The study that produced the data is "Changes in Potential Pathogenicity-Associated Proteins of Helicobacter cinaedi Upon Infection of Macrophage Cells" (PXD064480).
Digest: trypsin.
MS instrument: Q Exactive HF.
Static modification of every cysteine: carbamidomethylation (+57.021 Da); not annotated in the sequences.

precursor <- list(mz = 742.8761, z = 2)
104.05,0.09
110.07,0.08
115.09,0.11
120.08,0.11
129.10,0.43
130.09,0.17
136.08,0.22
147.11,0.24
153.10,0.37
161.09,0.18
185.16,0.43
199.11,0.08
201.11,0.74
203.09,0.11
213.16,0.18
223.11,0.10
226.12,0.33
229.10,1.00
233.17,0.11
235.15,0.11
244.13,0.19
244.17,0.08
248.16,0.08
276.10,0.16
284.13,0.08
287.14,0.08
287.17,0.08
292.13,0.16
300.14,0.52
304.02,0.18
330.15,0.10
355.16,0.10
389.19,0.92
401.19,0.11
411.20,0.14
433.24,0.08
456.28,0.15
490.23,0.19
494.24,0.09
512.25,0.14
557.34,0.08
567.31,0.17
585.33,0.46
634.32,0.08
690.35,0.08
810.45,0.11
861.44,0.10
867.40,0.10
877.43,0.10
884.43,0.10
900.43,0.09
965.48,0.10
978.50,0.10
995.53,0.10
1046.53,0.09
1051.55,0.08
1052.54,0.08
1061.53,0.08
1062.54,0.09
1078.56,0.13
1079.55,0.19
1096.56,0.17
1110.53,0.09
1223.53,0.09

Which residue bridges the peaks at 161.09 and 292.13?
A gap of 131.04 fits methionine (M), residue mass 131.04.

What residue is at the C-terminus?
Residue: alanine (A).

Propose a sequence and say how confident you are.
VLDKEPQNATPMAA (confident, 99%)

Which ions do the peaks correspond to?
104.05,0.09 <imm M>
110.07,0.08 <unknown>
115.09,0.11 <unknown>
120.08,0.11 <unknown>
129.10,0.43 <unknown>
130.09,0.17 <unknown>
136.08,0.22 <unknown>
147.11,0.24 <unknown>
153.10,0.37 <unknown>
161.09,0.18 <y2>
185.16,0.43 <a2>
199.11,0.08 <unknown>
201.11,0.74 <unknown>
203.09,0.11 <unknown>
213.16,0.18 <b2>
223.11,0.10 <unknown>
226.12,0.33 <unknown>
229.10,1.00 <unknown>
233.17,0.11 <unknown>
235.15,0.11 <unknown>
244.13,0.19 <unknown>
244.17,0.08 <unknown>
248.16,0.08 <unknown>
276.10,0.16 <unknown>
284.13,0.08 <unknown>
287.14,0.08 <internal NAT>
287.17,0.08 <unknown>
292.13,0.16 <y3>
300.14,0.52 <internal PMA>
304.02,0.18 <unknown>
330.15,0.10 <internal TPM>
355.16,0.10 <internal EPQ>
389.19,0.92 <y4>
401.19,0.11 <internal ATPM>
411.20,0.14 <internal PQNA>
433.24,0.08 <unknown>
456.28,0.15 <b4>
490.23,0.19 <y5>
494.24,0.09 <unknown>
512.25,0.14 <unknown>
557.34,0.08 <unknown>
567.31,0.17 <b5-H2O>
585.33,0.46 <b5>
634.32,0.08 <unknown>
690.35,0.08 <unknown>
810.45,0.11 <unknown>
861.44,0.10 <unknown>
867.40,0.10 <unknown>
877.43,0.10 <unknown>
884.43,0.10 <unknown>
900.43,0.09 <y9>
965.48,0.10 <unknown>
978.50,0.10 <unknown>
995.53,0.10 <unknown>
1046.53,0.09 <unknown>
1051.55,0.08 <unknown>
1052.54,0.08 <unknown>
1061.53,0.08 <unknown>
1062.54,0.09 <unknown>
1078.56,0.13 <b10-H2O>
1079.55,0.19 <b10-NH3>
1096.56,0.17 <b10>
1110.53,0.09 <unknown>
1223.53,0.09 <unknown>